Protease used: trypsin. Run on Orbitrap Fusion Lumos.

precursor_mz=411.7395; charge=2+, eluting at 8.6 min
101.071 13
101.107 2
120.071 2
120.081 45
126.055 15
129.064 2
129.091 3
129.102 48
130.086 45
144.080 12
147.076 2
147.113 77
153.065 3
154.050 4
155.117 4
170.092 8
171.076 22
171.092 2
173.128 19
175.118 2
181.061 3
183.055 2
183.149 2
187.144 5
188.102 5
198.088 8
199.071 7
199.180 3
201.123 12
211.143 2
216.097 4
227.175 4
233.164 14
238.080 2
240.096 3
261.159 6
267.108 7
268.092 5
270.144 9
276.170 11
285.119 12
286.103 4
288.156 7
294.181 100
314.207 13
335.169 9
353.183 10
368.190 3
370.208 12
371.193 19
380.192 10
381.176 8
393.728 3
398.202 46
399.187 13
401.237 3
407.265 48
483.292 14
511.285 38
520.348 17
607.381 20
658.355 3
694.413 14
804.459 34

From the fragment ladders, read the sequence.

Converting the precursor at m/z 411.7395 (2+) to neutral mass gives 821.464 Da.

y series from the C-terminal end, starting value H2O + H+ (19.018):
y1 147.113: +128.095 = K
y2 294.181: +147.068 = F
y3 407.265: +113.084 = L/I
y4 520.348: +113.083 = L/I
y5 607.381: +87.033 = S
y6 694.413: +87.032 = S
Remainder from the last y ion to MH+: 128.06 = Q

Peptide matched to the spectrum: QSSLLFK, computed mass 821.465 Da. Caveat: nothing in these steps tells L from I.

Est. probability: 99%
Fragment ions:
101.071: a1
101.107: imm K
120.081: imm F
129.102: y1-18
130.086: y1-17
147.113: y1
173.128: SL-28 internal
188.102: a2
198.088: b2-18
199.071: b2-17
199.180: LL-28 internal
201.123: SL internal
216.097: b2
227.175: LL internal
233.164: LF-28 internal
261.159: LF internal
270.144: SSL-18 internal
276.170: y2-18
285.119: b3-18
286.103: b3-17
288.156: SSL internal
294.181: y2
314.207: SLL internal
398.202: b4-18
399.187: b4-17
401.237: SSLL internal
407.265: y3
511.285: b5-18
520.348: y4
607.381: y5
658.355: b6-18
694.413: y6